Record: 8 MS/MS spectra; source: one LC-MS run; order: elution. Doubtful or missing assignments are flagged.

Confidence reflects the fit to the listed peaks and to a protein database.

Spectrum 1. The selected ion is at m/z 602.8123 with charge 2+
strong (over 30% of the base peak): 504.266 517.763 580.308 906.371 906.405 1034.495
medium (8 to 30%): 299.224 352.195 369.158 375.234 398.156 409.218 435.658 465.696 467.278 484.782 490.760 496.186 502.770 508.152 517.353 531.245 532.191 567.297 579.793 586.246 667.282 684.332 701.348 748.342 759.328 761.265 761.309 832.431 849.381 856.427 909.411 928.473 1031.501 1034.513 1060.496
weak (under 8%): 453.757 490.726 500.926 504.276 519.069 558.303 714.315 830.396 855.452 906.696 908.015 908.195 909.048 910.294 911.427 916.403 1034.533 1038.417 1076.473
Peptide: not identified
Neutral mass: 1203.610 Da

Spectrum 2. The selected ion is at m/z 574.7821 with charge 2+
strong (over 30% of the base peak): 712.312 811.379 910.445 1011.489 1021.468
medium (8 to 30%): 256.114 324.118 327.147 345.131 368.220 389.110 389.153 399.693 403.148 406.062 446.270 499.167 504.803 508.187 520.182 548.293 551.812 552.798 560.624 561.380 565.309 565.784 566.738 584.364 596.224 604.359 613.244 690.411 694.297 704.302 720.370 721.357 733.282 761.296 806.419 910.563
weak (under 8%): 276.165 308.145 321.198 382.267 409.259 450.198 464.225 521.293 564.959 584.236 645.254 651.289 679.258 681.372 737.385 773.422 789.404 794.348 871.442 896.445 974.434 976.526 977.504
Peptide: HTVVVYC(+57.02)DR [95%]
Modifications: carbamidomethylation on C7; Chemical formula: C49H77N15O15S; Intensity explained: 38%; Backbone bonds with an ion: 6 of 8; From protein: Dephospho-CoA kinase domain-containing protein (Dcakd, Q8BHC4); Neutral mass: 1147.550 Da
Ions assigned: y4 = 613.244, y5 = 712.312, y6 = 811.379, y7 = 910.445, y8 = 1011.489, b8 = 974.434, y4-NH3 = 596.224, y5-H2O = 694.297, y6-NH3 = 794.348, b6-H2O = 681.372, precursor-H2O^2+ = 565.784

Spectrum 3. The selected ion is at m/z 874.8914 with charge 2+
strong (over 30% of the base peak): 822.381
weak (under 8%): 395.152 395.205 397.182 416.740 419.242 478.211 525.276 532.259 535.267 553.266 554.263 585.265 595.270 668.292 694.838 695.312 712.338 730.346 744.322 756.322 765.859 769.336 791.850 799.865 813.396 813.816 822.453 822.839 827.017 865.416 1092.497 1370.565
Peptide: no confident match
Neutral mass: 1747.768 Da

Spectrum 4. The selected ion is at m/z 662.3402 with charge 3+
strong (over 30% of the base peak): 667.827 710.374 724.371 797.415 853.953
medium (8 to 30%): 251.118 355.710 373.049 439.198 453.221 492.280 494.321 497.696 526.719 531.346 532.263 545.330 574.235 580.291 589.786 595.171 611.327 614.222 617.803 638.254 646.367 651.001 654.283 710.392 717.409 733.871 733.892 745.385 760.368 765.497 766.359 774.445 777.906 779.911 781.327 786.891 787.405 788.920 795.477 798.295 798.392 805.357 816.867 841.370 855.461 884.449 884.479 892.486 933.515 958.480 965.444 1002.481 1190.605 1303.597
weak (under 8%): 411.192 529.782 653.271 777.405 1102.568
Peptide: DYLPDRELVSSESPHLK [80%]
Neutral mass: 1983.999 Da
Ions assigned: y6 = 710.392, y7 = 797.415, y8 = 884.449, y15^2+ = 853.953, b6 = 760.368, b8 = 1002.481

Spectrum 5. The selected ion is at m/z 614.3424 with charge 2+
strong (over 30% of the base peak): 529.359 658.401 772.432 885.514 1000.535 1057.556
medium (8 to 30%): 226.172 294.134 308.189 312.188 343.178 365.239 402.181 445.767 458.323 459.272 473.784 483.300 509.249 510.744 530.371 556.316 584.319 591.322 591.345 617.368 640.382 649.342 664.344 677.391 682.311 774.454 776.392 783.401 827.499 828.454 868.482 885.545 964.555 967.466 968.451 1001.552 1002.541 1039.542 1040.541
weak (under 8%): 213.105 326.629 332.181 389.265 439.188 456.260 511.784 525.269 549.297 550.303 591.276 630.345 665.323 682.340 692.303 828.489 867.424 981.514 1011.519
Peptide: LGRELADLQGR [25%]
Neutral mass: 1226.670 Da
Ions assigned: y7 = 772.432, y9 = 1057.556, b4 = 456.260, b6 = 640.382, b8 = 868.482, y3-NH3 = 343.178, y9-NH3 = 1040.541, y10-NH3^2+ = 549.297

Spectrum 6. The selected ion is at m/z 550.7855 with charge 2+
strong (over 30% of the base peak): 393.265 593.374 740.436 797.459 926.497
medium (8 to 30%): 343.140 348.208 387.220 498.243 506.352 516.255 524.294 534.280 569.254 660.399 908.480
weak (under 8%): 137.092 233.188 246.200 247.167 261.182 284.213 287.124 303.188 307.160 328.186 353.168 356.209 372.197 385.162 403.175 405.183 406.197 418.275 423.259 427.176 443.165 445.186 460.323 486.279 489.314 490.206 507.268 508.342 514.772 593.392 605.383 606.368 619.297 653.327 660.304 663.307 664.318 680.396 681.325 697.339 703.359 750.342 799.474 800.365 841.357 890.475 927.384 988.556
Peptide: SSEGFSLFVK [55%]
Neutral mass: 1099.556 Da
Ions assigned: y5 = 593.374, y6 = 740.436, y7 = 797.459, y8 = 926.497, y9^2+ = 507.268, y4-NH3 = 489.314, y8-H2O = 908.480

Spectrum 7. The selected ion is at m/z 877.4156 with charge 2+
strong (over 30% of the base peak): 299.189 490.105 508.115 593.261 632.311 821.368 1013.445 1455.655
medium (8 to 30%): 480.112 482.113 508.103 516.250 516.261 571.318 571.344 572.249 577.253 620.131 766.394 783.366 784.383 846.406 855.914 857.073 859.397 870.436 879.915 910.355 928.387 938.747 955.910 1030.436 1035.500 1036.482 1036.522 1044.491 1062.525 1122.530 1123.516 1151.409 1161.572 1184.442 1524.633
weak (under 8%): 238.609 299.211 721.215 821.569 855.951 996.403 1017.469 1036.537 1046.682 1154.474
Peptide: unknown
Neutral mass: 1752.817 Da

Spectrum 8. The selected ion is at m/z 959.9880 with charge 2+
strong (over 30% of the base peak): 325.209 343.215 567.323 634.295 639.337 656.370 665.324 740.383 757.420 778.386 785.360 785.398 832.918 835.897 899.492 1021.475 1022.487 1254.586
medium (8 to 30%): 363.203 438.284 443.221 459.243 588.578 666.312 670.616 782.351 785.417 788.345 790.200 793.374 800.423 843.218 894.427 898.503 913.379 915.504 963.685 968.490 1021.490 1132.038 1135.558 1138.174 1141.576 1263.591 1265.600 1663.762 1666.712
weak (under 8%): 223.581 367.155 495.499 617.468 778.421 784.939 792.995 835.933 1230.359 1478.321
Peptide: unidentified
Neutral mass: 1917.961 Da

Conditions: Sample: Mus musculus. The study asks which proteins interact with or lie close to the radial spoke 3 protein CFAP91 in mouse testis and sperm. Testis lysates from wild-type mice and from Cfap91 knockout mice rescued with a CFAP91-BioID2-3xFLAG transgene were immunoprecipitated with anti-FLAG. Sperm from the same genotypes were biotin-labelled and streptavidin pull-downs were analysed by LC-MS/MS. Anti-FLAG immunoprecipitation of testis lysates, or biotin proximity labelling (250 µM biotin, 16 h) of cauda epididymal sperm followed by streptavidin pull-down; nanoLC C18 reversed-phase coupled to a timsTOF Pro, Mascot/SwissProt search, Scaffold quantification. Experimental condition: method: nanoLC-MS/MS, timsTOF Pro. Protease for the digest: trypsin.